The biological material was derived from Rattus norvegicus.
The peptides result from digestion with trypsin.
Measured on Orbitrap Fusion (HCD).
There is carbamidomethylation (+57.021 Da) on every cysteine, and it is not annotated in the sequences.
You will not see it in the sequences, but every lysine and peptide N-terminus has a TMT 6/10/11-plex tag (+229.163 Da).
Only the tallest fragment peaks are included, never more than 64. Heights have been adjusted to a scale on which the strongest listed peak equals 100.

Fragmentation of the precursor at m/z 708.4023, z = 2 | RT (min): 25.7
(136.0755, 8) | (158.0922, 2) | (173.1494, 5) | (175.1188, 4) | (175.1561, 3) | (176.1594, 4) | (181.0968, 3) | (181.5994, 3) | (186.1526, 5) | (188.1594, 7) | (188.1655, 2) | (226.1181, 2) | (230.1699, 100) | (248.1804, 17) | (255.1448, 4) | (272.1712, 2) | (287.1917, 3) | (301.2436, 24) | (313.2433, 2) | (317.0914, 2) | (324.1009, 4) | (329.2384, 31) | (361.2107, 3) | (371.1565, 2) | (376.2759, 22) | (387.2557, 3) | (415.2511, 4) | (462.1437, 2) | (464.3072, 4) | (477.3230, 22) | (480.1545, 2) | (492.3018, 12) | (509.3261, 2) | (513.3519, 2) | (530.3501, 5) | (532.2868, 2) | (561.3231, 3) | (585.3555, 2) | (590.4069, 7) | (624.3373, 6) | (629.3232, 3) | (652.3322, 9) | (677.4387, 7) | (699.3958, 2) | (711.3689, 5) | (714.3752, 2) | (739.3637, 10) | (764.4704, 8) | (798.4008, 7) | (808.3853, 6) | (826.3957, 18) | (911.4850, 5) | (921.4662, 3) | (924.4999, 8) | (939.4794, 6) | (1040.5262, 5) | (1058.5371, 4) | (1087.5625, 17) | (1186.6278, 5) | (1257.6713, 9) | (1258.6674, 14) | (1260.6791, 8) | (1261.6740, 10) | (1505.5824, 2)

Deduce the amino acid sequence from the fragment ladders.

For precursor m/z 708.4023 and charge 2+: neutral mass 1414.790 Da.

Start at 19.018 (water plus a proton) and follow the y series from the C-terminus:
y1 376.2759: +357.2581 = K(+229.16)
y2 477.3230: +101.0471 = T
y3 590.4069: +113.0839 = L/I
y4 677.4387: +87.0318 = S
y5 764.4704: +87.0317 = S
y6 924.4999: +160.0295 = C(+57.02)
y7 1087.5625: +163.0626 = Y
Between the last y ion and the whole peptide (MH+): 328.23 = V with the terminal +229.16

From a start of one proton (1.007), the b ions read from the N-terminal end:
b1 329.2384: +328.2311 = V with the terminal +229.16
b2 492.3018: +163.0634 = Y
b3 652.3322: +160.0304 = C(+57.02)
b4 739.3637: +87.0315 = S
b5 826.3957: +87.0320 = S
b6 939.4794: +113.0837 = L/I
b7 1040.5262: +101.0468 = T
Last b ion to whole peptide (MH+, less water): 357.26 = K(+229.16)

VYCSSITK is the matched peptide, and its calculated mass is 1414.790 Da. The masses do not tell L from I, so that choice is not read from the ladders.

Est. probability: 99%
Fragment matches: {"immonium Y": 136.0755, "intact tag": 230.1699, "a1": 301.2436, "int(YC)": 324.1009, "b1": 329.2384, "y1": 376.2759, "a2": 464.3072, "y2": 477.3230, "b2": 492.3018, "y3": 590.4069, "a3": 624.3373, "b3": 652.3322, "y4": 677.4387, "prec-H2O²⁺": 699.3958, "a4": 711.3689, "b4": 739.3637, "y5": 764.4704, "a5": 798.4008, "b5-H2O": 808.3853, "b5": 826.3957, "a6": 911.4850, "b6-H2O": 921.4662, "y6": 924.4999, "b6": 939.4794, "b7": 1040.5262, "y7": 1087.5625}